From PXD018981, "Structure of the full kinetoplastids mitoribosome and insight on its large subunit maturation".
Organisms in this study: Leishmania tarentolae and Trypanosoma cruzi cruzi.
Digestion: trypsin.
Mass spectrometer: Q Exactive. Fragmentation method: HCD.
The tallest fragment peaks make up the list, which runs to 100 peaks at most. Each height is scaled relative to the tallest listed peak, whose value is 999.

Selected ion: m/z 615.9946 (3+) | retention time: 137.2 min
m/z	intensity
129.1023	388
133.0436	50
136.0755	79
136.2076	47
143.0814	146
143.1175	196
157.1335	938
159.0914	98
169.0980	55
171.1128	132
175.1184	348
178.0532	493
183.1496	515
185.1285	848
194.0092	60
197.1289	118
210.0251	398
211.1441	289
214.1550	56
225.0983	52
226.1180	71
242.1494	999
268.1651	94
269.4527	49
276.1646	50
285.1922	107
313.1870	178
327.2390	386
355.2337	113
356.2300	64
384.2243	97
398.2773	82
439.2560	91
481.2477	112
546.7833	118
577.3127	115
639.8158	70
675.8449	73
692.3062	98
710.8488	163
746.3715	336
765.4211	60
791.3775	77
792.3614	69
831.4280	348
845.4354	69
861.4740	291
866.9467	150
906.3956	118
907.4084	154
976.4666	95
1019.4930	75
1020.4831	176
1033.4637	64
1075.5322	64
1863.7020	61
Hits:
1. LAGLAAAADVMREMGLTR (confidence 0.99)
Modifications: none
Chemical formula: C77H136N24O24S2
Calculated monoisotopic mass: 1844.9601 Da
Mass error: +1.0 ppm
Intensity explained: 56%
Cleavages seen: 10 of 17
From protein: Uncharacterized protein (LtaPh_0302100, A0A640K950)
Location: 370-387
Taxon: Leishmania tarentolae
Precursor neutral mass: 1844.962 Da
Order not fixed by the main ion series: A8-D9, V10-E13, M14-L16
Matched peaks: 143.0814 int AA, 143.1175 int GL-CO, 157.1335 a_2, 171.1128 int GL, 175.1184 y_1, 185.1285 b_2, 214.1550 a_3, 242.1494 b_3, 276.1646 y_2, 313.1870 int AGLA, 327.2390 a_4, 355.2337 b_4, 546.7833 y_9++, 577.3127 y_5, 639.8158 y_11++, 710.8488 y_13++, 746.3715 y_14++, 831.4280 y_16++, 845.4354 y_7-NH3, 866.9467 y_17++, 976.4666 y_8-NH3, 1075.5322 y_9-NH3